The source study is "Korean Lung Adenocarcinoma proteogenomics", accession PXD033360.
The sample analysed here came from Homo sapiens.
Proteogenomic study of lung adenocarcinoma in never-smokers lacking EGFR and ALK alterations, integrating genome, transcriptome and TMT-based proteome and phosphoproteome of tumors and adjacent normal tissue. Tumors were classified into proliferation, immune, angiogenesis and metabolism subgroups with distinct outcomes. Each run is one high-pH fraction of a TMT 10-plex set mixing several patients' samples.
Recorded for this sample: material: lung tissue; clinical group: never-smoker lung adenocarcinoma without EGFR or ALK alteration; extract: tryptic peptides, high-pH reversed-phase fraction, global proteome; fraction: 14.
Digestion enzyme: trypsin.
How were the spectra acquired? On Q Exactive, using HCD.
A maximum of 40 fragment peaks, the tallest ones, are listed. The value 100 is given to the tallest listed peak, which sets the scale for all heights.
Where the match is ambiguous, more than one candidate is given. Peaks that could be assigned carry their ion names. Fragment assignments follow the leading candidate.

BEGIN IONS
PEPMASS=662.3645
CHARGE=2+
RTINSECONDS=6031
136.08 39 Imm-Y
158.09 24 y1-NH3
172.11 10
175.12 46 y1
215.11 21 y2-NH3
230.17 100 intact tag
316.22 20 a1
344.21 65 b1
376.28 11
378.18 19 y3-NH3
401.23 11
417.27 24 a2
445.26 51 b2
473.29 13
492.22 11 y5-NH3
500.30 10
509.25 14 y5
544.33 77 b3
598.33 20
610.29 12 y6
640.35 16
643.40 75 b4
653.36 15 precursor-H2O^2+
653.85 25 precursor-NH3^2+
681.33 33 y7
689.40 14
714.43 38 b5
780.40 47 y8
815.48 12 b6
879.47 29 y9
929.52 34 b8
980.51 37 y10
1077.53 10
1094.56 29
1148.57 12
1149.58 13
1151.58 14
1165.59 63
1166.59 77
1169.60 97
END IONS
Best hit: [TMT6plex]-NTVVATGGYGR - 99%
Modifications: a TMT 6/10/11-plex tag on the N-terminus | Precursor error: -0.1 ppm | Explained intensity: 67% | Cleavages seen: 8 of 10 | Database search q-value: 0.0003 | Source protein: Succinate dehydrogenase [ubiquinone] flavoprotein subunit, mitochondrial (SDHA, P31040) | Protein positions: 251-261 | Precursor neutral mass: 1322.714 Da | Order not fixed by the main ion series: Y9-G10